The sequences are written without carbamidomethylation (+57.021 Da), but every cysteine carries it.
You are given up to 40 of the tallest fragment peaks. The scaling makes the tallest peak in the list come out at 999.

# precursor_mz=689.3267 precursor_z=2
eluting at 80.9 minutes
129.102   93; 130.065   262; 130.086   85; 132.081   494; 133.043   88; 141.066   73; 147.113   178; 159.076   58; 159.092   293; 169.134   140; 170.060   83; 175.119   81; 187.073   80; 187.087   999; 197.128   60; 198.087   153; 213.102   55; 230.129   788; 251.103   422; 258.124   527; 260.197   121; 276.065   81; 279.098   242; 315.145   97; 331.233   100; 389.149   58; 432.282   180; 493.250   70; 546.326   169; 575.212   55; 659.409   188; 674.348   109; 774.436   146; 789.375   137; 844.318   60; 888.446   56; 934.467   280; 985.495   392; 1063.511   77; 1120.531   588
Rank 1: AWGECDLNTALK (prob. 0.99)
PTMs: only the fixed ones
Elemental formula: C59H92N16O20S
Theoretical neutral mass: 1376.6395 Da
Mass error: -0.4 ppm
Share of listed intensity explained: 52%
Bond coverage: 10 of 11
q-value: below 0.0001
Taxon: Homo sapiens
Cleavage: one end was not made by the enzyme
Stretches of unproven order: A1-W2
Annotation: 129.102 y1-H2O | 130.086 y1-NH3 | 133.043 imm. C(cam) | 147.113 y1 | 159.076 int GE-CO | 159.092 imm. W | 187.073 int GE | 230.129 a2 | 258.124 b2 | 260.197 y2 | 276.065 int CD | 315.145 b3 | 331.233 y3 | 389.149 int CDL | 432.282 y4 | 546.326 y5 | 659.409 y6 | 774.436 y7 | 934.467 y8 | 1063.511 y9 | 1120.531 y10

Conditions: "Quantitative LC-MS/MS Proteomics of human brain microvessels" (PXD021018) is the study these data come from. The biological material was derived from Homo sapiens. The sample: material: brain microvessels; extract: tryptic peptides (FASP). Digestion was done with trypsin. Data were collected with HCD fragmentation on Q Exactive HF.